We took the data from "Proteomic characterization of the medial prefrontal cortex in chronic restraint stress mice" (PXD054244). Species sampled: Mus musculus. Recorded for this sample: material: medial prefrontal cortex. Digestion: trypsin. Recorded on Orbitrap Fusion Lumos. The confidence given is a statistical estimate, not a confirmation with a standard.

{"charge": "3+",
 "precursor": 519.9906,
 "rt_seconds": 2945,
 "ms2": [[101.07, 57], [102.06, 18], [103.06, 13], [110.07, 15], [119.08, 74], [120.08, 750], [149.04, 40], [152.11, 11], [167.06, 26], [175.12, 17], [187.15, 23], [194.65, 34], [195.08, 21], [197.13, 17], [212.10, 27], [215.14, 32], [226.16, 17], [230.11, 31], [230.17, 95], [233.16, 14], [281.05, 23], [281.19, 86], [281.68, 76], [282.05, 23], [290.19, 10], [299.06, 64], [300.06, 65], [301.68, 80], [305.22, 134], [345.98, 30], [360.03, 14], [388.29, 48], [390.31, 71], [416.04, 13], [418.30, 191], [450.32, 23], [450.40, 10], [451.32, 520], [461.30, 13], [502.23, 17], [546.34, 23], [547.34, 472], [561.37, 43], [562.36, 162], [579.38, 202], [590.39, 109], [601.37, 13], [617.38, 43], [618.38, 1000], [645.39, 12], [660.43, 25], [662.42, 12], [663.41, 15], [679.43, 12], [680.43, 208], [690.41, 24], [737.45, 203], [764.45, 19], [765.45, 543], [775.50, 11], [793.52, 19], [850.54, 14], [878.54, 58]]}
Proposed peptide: (tmtpro)-LEAFLTQK(tmtpro), 99%
Chemical formula: C60[13C]14H122N12[15N]4O19
Mass error: +4.9 ppm
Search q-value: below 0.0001
Neutral mass: 1556.950 Da
Stretches of unproven order: none
Labelled peaks: Imm-Q 101.07; Imm-E 102.06; Imm-F 120.08; LT-CO internal 187.15; LT-H2O internal 197.13; TQ-H2O internal 212.10; LT internal 215.14; y1(2+) 226.16; TQ internal 230.11; y2-NH3(2+) 281.68; y2(2+) 290.19; tag ion 305.22; a1 390.31; b1 418.30; y1 451.32; b2 547.34; y2-H2O 561.37; y2-NH3 562.36; y2 579.38; a3 590.39; b3 618.38; y3-H2O 662.42; y3 680.43; a4 737.45; b4 765.45; y4-H2O 775.50; y4 793.52; a5 850.54; b5 878.54